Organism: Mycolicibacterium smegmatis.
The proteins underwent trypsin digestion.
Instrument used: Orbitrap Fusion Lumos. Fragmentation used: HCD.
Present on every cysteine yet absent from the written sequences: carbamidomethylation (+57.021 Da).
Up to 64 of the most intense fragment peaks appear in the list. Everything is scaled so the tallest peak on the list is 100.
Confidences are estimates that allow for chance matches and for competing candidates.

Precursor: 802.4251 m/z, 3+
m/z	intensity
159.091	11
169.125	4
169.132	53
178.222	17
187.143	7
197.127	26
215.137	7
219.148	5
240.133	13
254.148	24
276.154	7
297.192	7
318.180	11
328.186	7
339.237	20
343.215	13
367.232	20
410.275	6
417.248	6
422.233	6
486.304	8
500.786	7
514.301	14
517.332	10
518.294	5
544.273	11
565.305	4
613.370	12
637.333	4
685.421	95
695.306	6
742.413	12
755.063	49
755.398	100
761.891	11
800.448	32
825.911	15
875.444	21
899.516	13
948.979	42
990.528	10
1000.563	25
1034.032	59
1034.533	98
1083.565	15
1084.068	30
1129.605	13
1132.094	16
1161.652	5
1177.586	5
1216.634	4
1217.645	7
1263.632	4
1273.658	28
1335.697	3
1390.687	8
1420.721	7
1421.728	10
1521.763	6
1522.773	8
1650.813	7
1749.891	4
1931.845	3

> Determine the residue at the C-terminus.
K, that is, lysine.

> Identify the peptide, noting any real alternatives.
#1 AAPVGLFVETFGSETVDPAKIEK | confident

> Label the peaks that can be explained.
| m/z | ion |
|---|---|
| 169.132 | internal-PV-CO |
| 197.127 | internal-PV |
| 240.133 | b3+ |
| 254.148 | internal-PVG |
| 276.154 | y2+ |
| 297.192 | internal-PAK |
| 318.180 | internal-GLF |
| 343.215 | y6++ |
| 367.232 | internal-PVGL |
| 410.275 | internal-PAKI |
| 417.248 | internal-VGLF |
| 500.786 | y9++ |
| 514.301 | internal-PVGLF |
| 517.332 | y4+ |
| 565.305 | y10++ |
| 613.370 | internal-PVGLFV |
| 637.333 | y12++ |
| 685.421 | y6+ |
| 755.063 | y21+++ |
| 755.398 | y21+++ isotope |
| 800.448 | y7+ |
| 825.911 | y15++ |
| 875.444 | y16++ |
| 899.516 | y8+ |
| 948.979 | y17++ |
| 1000.563 | y9+ |
| 1034.032 | y19++ |
| 1034.533 | y19++ isotope |
| 1083.565 | y20++ |
| 1084.068 | y20++ isotope |
| 1129.605 | y10+ |
| 1132.094 | y21++ |
| 1216.634 | y11+ |
| 1273.658 | y12+ |
| 1420.721 | y13+ |
| 1421.728 | y13+ isotope |
| 1521.763 | y14+ |
| 1522.773 | y14+ isotope |
| 1650.813 | y15+ |
| 1749.891 | y16+ |